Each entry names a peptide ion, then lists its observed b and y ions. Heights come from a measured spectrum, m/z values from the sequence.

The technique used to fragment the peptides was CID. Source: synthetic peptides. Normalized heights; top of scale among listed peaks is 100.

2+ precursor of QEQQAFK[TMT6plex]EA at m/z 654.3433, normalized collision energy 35
258.108 6 b2
386.167 6 b3
397.734 3 y5 2+
461.763 6 y6 2+
514.226 8 b4
525.793 13 y7 2+
545.298 21 b7 2+
576.355 59 y3
585.263 11 b5
590.314 11 y8 2+
609.819 100 b8 2+
723.424 51 y4
732.331 6 b6
794.461 32 y5
922.520 16 y6
1050.578 6 y7
1089.589 2 b7

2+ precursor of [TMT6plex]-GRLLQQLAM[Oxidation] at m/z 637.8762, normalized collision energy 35
463.293 2 b6 2+
519.835 7 b7 2+
555.353 15 b8 2+
606.292 100 y5
797.519 1 b5
1038.662 1 b7
1109.699 1 b8

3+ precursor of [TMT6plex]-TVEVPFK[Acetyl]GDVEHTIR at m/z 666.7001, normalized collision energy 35
263.658 3 y4 2+
288.203 5 y2
328.180 1 y5 2+
331.218 2 b1
377.714 13 y6 2+
389.251 12 y3
430.286 3 b2
435.227 4 y7 2+
463.738 13 y8 2+
526.310 18 y4
536.816 8 b7 2+
548.791 28 y9 2+
559.329 26 b3
565.326 4 b8 2+
622.840 12 b9 2+
655.352 23 y5
658.397 100 b4
720.386 6 y12 2+
754.421 14 y6
755.450 25 b5
805.425 7 b12 2+
834.441 3 y14 2+
855.949 7 b13 2+
869.448 12 y7
902.518 12 b6
912.491 11 b14 2+
926.469 53 y8
1072.624 9 b7
1096.575 13 y9
1129.646 2 b8
1243.643 5 y10
1244.672 4 b9
1340.696 2 y11
1472.783 1 b11

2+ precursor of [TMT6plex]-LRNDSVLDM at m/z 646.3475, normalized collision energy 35
265.085 2 y2
343.254 1 b1
364.716 20 b4 2+
408.232 4 b5 2+
457.766 10 b6 2+
499.355 2 b2
514.309 20 b7 2+
564.270 5 y5
571.822 100 b8 2+
613.398 2 b3
728.425 4 b4
815.457 1 b5
914.526 5 b6
1027.610 4 b7
1142.637 1 b8

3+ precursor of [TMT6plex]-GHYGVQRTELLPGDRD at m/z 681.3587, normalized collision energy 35
212.629 2 b2 2+
231.601 3 y4 2+
280.127 1 y5 2+
287.192 2 b1
290.146 19 y2
322.671 3 b4 2+
372.206 3 b5 2+
393.211 3 y7 2+
405.173 2 y3
424.251 8 b2
436.235 7 b6 2+
457.733 3 y8 2+
462.194 3 y4
508.256 3 y9 2+
514.285 16 b7 2+
559.247 37 y5
564.809 8 b8 2+
586.307 10 y10 2+
587.314 11 b3
629.331 23 b9 2+
644.335 54 b4
650.336 31 y11 2+
672.331 69 y6
685.873 23 b10 2+
699.870 3 y12 2+
728.381 19 y13 2+
742.415 77 b11 2+
743.404 23 b5
785.415 21 y7
790.941 2 b12 2+
809.913 15 y14 2+
819.452 8 b13 2+
871.462 8 b6
876.965 100 b14 2+
878.442 35 y15 2+
914.458 7 y8
1015.505 10 y9

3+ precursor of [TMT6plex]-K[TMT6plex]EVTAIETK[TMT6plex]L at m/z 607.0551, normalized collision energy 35
294.218 4 b1 2+
358.739 55 b2 2+
360.229 2 y4 2+
408.273 31 b3 2+
416.771 1 y5 2+
458.797 35 b4 2+
489.360 14 y2
494.316 100 b5 2+
550.858 62 b6 2+
552.347 5 y8 2+
587.428 2 b1
590.407 36 y3
615.379 35 b7 2+
616.869 5 y9 2+
665.903 19 b8 2+
716.471 4 b2
719.450 46 y4
815.539 4 b3
832.534 99 y5
903.571 13 y6
916.587 4 b4
987.624 7 b5
1004.619 17 y7
1100.708 4 b6
1103.687 6 y8
1229.751 4 b7
1232.730 1 y9